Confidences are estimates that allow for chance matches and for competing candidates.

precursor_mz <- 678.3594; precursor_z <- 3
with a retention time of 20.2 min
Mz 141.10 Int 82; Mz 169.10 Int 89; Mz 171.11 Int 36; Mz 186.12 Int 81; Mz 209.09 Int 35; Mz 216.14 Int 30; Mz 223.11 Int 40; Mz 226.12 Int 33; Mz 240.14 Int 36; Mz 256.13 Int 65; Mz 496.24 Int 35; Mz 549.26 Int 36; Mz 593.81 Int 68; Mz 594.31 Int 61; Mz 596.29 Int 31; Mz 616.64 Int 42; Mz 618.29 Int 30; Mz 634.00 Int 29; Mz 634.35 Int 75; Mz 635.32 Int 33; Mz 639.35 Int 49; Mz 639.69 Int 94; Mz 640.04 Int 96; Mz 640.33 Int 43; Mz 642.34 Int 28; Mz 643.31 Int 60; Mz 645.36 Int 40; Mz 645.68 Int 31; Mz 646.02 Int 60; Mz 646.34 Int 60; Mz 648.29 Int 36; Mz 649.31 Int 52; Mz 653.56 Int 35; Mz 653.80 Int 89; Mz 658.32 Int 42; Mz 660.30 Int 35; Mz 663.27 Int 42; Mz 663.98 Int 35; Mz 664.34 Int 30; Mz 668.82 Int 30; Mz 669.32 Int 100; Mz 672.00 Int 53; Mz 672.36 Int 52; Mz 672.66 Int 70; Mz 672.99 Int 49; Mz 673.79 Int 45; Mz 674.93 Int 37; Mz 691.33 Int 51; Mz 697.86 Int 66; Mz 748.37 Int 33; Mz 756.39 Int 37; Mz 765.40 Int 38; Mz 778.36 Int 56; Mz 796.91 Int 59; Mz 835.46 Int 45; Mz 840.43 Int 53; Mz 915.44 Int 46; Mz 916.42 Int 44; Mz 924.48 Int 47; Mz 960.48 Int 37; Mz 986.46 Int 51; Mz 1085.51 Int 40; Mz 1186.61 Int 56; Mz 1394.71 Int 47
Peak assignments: 691.33 is y6+, 986.46 is y9+ +ASH, 1085.51 is y10+ +V, 1394.71 is y13+ +PVI, 697.86 is y13++, 796.91 is y15++ +PT, 840.43 is y16++ +S, 924.48 is y18++ +PA, 186.12 is b2+ +GK, 639.35 is b7+, 835.46 is b9+ +PV, 640.33 is y12-H2O++, 169.10 is b2-NH3+, 672.36 is p-H2O+++, 256.13 is int PAS
Peptide matches:
#1 GKPASPTPVIVASHTANKEE: 0.90
PTMs: none | Formula: C88H145N25O30 | Precursor mass error: -1.3 ppm | Cleavages seen: 8 of 19 | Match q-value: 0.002 | Measured neutral mass: 2032.056 Da | Order not shown by the fragments: G1-K2, P3-A4, P6-T7, P8-V9, A12-H14, T15-E20

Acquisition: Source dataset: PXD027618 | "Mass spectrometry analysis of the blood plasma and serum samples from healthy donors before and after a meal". The biological material was derived from Homo sapiens. Sample details: material: blood serum; clinical group: healthy; extract: endogenous peptides (below 10 kDa ultrafiltrate, C18 desalted). Which protease was used? None; the peptides were measured undigested. Instrument = Q Exactive HF.